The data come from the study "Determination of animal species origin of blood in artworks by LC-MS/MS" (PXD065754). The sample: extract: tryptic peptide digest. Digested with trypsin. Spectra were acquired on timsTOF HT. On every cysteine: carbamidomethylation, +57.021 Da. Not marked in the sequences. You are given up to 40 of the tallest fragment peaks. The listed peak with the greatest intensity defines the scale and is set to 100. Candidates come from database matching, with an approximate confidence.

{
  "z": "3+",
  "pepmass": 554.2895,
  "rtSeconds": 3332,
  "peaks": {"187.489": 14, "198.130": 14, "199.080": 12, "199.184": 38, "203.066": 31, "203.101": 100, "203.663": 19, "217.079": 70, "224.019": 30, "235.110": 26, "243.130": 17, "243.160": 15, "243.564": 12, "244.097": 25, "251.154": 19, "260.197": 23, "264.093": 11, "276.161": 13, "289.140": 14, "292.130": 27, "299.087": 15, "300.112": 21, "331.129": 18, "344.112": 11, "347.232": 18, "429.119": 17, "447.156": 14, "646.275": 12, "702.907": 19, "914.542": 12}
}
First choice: TTDSNEVHILGFSIK
Reliability: 0.90
Modified residues: none; Monoisotopic mass: 1659.8468 Da; Mass error: -0.1 ppm; Matched intensity: 28%; Backbone bonds with an ion: 5 of 14; Protein: Histidine-rich glycoprotein (A0A8B9D1P6); Measured neutral mass: 1659.847 Da
Peak annotations: b2 = 203.101 | internal GFS = 292.130 | y2 = 260.197 | y3 = 347.232 | y5++ = 276.161 | y8 = 914.542